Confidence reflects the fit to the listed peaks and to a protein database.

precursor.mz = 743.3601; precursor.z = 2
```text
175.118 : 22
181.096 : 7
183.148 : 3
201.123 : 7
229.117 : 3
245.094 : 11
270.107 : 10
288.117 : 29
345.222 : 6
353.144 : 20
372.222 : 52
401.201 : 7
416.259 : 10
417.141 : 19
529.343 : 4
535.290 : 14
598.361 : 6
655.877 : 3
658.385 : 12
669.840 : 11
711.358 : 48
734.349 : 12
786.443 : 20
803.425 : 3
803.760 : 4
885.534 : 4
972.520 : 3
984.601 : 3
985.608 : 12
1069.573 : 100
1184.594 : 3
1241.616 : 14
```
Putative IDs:
1. M(ox)PGDPWQELAGLR - near certain
Elemental formula: C65H100N18O20S | Theoretical neutral mass: 1484.7082 Da | Share of listed intensity explained: 72% | Precursor neutral mass: 1484.706 Da
Labelled peaks: y1 175.118 | y3 345.222 | y4 416.259 | y5 529.343 | y6 658.385 | y7 786.443 | y8 972.520 | y9 1069.573 | y9++ 535.290 | y10 1184.594 | y11 1241.616 | y12++ 669.840 | b2 245.094 | b4 417.141 | b2-CH4SO 181.096 | b4-CH4SO 353.144 | precursor-CH4SO++ 711.358 | precursor-H2O++ 734.349 | internal PGD 270.107

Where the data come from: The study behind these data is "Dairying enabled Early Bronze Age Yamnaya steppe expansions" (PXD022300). Ancient dental calculus from individuals of the western Eurasian steppe, from the Eneolithic to the Late Bronze Age, was analysed by shotgun palaeoproteomics. The aim was to detect dietary milk proteins and their animal source, and to test whether dairying began at the start of the Early Bronze Age. Each run is one individual's calculus extract. Experimental condition: organism: Homo sapiens; material: dental calculus (ancient). The protease here was trypsin. The peptides were measured on Q Exactive HF.